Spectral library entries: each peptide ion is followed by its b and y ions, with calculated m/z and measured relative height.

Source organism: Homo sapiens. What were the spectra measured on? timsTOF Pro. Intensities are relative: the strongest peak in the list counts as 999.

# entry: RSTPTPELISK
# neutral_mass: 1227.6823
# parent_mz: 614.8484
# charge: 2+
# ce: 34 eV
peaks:
picco 234.14 int. 443 y2
picco 345.19 int. 238 b3
picco 347.23 int. 284 y3
picco 442.24 int. 749 b4
picco 543.29 int. 443 b5
picco 640.34 int. 250 b6
picco 686.41 int. 897 y6
picco 769.38 int. 465 b7
picco 882.47 int. 568 b8
picco 884.51 int. 568 y8
picco 995.55 int. 999 b9
picco 1082.58 int. 556 b10

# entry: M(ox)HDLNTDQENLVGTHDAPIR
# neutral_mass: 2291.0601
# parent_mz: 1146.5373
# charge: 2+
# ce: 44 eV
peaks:
picco 385.26 int. 653 y3
picco 400.13 int. 706 b3
picco 456.29 int. 919 y4
picco 513.21 int. 999 b4
picco 708.38 int. 493 y6
picco 1214.47 int. 306 b10
picco 1327.56 int. 133 b11

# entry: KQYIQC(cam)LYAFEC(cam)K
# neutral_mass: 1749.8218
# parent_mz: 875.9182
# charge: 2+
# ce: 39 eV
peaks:
picco 257.16 int. 309 b2
picco 420.22 int. 999 b3
picco 436.19 int. 535 y3
picco 533.31 int. 844 b4
picco 583.25 int. 619 y4
picco 654.29 int. 571 y5
picco 661.37 int. 785 b5
picco 817.35 int. 749 y6
picco 821.40 int. 119 b6
picco 930.44 int. 583 y7
picco 1090.47 int. 297 y8
picco 1097.54 int. 238 b8
picco 1168.58 int. 678 b9
picco 1218.53 int. 571 y9
picco 1494.68 int. 547 y11

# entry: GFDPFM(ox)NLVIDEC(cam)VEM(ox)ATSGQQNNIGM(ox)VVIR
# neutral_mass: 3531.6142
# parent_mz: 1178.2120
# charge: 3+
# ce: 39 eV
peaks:
picco 288.20 int. 375 y2
picco 320.12 int. 312 b3
picco 387.27 int. 645 y3
picco 486.34 int. 833 y4
picco 516.29 int. 458 y9++
picco 564.25 int. 749 b5
picco 580.32 int. 645 y10++
picco 633.38 int. 375 y5
picco 644.35 int. 531 y11++
picco 672.86 int. 999 y12++
picco 690.40 int. 905 y6
picco 711.28 int. 458 b6
picco 716.37 int. 583 y13++
picco 766.90 int. 458 y14++
picco 802.41 int. 739 y15++
picco 803.48 int. 780 y7
picco 825.32 int. 572 b7
picco 875.93 int. 364 y16++
picco 917.52 int. 520 y8
picco 938.41 int. 406 b8
picco 940.45 int. 552 y17++
picco 989.99 int. 656 y18++
picco 1031.57 int. 614 y9
picco 1037.48 int. 458 b9
picco 1070.00 int. 666 y19++
picco 1134.52 int. 937 y20++
picco 1150.56 int. 250 b10
picco 1159.63 int. 281 y10
picco 1192.04 int. 614 y21++
picco 1248.58 int. 937 y22++
picco 1265.59 int. 208 b11
picco 1344.71 int. 125 y12
picco 1411.68 int. 552 y25++
picco 1532.78 int. 343 y14
picco 1554.66 int. 114 b13

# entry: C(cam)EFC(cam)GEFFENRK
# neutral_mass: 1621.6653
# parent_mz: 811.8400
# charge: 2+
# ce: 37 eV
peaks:
picco 290.08 int. 999 b2
picco 303.21 int. 181 y2
picco 417.26 int. 462 y3
picco 437.15 int. 785 b3
picco 546.30 int. 344 y4
picco 597.18 int. 160 b4
picco 654.20 int. 184 b5
picco 693.37 int. 480 y5
picco 783.24 int. 30 b6
picco 840.44 int. 397 y6
picco 930.31 int. 184 b7
picco 969.48 int. 74 y7
picco 1026.50 int. 326 y8
picco 1077.38 int. 166 b8
picco 1186.53 int. 92 y9
picco 1206.42 int. 95 b9
picco 1333.60 int. 169 y10
picco 1462.64 int. 127 y11
picco 1476.57 int. 154 b11